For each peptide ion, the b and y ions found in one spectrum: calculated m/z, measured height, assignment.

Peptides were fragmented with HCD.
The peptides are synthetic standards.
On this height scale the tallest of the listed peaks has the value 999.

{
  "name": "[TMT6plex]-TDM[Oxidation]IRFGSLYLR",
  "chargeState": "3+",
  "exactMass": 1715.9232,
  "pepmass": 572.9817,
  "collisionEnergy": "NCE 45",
  "Mz": [175.119,446.245,855.472,708.404,331.218,451.266,651.382,288.203,593.280,562.832,564.350,506.290,533.781,577.297,633.839],
  "rel": [999,959,350,320,140,120,120,100,100,80,80,70,50,40,40],
  "label": ["y1","b2","y7","y6","b1","y3","y5","y2","b3","y9²⁺","y4","y8²⁺","b7²⁺","b8²⁺","b9²⁺"]
}

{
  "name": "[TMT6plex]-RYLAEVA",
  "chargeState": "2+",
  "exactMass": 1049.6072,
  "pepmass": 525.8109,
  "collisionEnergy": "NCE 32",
  "Mz": [431.753,481.287,862.498,189.123,367.232,733.456,386.271,662.419],
  "rel": [999,420,140,100,60,30,20,10],
  "label": ["b5²⁺","b6²⁺","b5","y2","b4²⁺","b4","b1","b3"]
}

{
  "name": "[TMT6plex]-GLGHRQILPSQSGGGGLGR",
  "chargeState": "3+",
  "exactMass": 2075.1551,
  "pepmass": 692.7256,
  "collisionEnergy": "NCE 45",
  "Mz": [175.119,972.486,375.732,457.297,1085.570,287.192,594.356,552.846,439.762,660.342,875.433,573.310,400.276,496.304,644.888,1198.654,232.140,788.401,951.529,297.682,345.224,1326.712,750.457,402.246,708.917,809.455],
  "rel": [999,669,420,330,200,190,190,180,170,170,170,130,110,110,90,90,80,80,80,70,70,70,60,50,50,50],
  "label": ["y1","y11","b5²⁺","b3","y12","b1","b4","b8²⁺","b6²⁺","y8","y10","y7","b2","b7²⁺","b10²⁺","y13","y2","y9","b18²⁺","b4²⁺","y3","y14","b5","y4","b11²⁺","b14²⁺"]
}

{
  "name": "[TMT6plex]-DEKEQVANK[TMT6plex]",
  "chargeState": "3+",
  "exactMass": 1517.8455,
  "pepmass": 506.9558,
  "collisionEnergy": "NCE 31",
  "Mz": [561.356,490.319,376.276,430.222,660.424,479.756,474.240,602.335,515.274,731.377,345.197,366.192,572.296,788.483,859.436],
  "rel": [999,646,411,294,294,247,200,200,129,118,106,106,71,59,47],
  "label": ["y3","y2","y1","b5²⁺","y4","b6²⁺","b2","b3","b7²⁺","b4","b1","b4²⁺","b8²⁺","y5","b5"]
}

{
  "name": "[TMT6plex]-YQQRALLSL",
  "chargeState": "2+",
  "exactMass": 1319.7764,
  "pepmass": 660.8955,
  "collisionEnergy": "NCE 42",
  "Mz": [403.230,521.292,393.234,219.134,495.290,438.748,649.351,551.832,132.102,595.348,928.557,672.440,800.499,989.573,805.452,876.489,332.218,1102.657],
  "rel": [999,889,809,629,539,410,350,320,260,200,200,80,80,80,70,40,30,20],
  "label": ["b4²⁺","b2","b1","y2","b6²⁺","b5²⁺","b3","b7²⁺","y1","b8²⁺","y8","y6","y7","b6","b4","b5","y3","b7"]
}

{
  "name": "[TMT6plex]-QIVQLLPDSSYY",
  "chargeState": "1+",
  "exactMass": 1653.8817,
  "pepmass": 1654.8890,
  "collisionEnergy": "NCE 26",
  "Mz": [924.608,811.524,698.440,570.381,1136.688,471.313,731.288,358.229,844.372,1310.752,1473.815,1223.720,1085.515],
  "rel": [999,539,230,150,100,90,80,60,40,40,30,20,10],
  "label": ["b6","b5","b4","b3","b8","b2","y6","b1","y7","b10","b11","b9","y9"]
}

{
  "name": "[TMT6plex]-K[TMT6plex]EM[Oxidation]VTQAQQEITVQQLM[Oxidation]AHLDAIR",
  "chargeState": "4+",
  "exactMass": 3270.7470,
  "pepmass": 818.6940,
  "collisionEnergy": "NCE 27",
  "Mz": [824.442,175.119,695.892,724.410,759.921,795.447,880.984,931.508,359.240,587.351,596.344,756.404,942.483,1055.567,1311.684],
  "rel": [999,500,500,500,500,500,500,500,250,250,250,250,250,250,250],
  "label": ["b10²⁺","y1","b8²⁺","y6","b9²⁺","y7","b11²⁺","b12²⁺","y3","y5","b6²⁺","y13²⁺","y8","y9","y11"]
}

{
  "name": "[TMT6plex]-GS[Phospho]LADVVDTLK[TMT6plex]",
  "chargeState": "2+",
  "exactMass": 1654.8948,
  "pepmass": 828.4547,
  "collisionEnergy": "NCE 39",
  "Mz": [376.276,590.407,287.192,489.360,705.434,903.571,804.503,753.338,1018.598,1089.635,1202.719,454.190,638.311,1066.502],
  "rel": [999,609,250,240,240,200,160,110,80,80,80,70,40,30],
  "label": ["y1","y3","b1","y2","y4","y6","y5","b5","y7","y8","y9","b2","b4","b8"]
}

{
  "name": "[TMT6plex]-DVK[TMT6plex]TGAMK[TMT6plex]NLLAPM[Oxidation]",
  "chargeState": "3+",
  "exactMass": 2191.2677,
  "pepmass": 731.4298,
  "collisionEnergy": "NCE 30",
  "Mz": [263.106,965.592,930.073,873.531,334.143,166.053,816.989,345.197,515.818,759.968,401.265,451.789,480.300,581.339,444.266],
  "rel": [999,440,333,200,160,120,107,67,40,40,27,27,27,27,13],
  "label": ["y2","b12²⁺","b11²⁺","b10²⁺","y3","y1","b9²⁺","b1","b6²⁺","b8²⁺","b3²⁺","b4²⁺","b5²⁺","b7²⁺","b2"]
}

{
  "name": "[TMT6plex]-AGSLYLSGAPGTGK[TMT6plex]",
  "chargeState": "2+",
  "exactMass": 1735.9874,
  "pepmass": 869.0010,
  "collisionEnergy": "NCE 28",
  "Mz": [688.419,1049.583,558.345,721.408,903.510,834.492,816.478,445.261,301.207,433.297,921.524,1016.594,376.276,759.456,978.546,358.229,1179.657,534.345,591.366,1292.741,1304.705,1436.795,1379.773],
  "rel": [999,350,330,310,300,280,220,190,170,160,140,130,110,100,100,80,80,50,40,20,20,20,10],
  "label": ["y5","b9","b4","b5","y8","b6","y7","b3","b1","y2","b7","y9","y1","y6","b8","b2","y10","y3","y4","y11","b12","y13","y12"]
}

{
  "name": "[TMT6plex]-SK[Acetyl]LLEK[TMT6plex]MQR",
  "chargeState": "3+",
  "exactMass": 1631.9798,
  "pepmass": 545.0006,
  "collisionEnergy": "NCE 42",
  "Mz": [175.119,600.392,487.308,729.941,842.518,713.476,303.178,396.242,317.202,665.912,517.305,573.847,244.158,434.218,658.900,1146.687,1033.603,300.700],
  "rel": [999,989,699,260,210,200,170,150,140,130,120,110,90,90,90,70,60,40],
  "label": ["y1","b3","b2","b8²⁺","b5","b4","y2","y4²⁺","b1","b7²⁺","y6²⁺","y7²⁺","b2²⁺","y3","y8²⁺","y7","y6","b3²⁺"]
}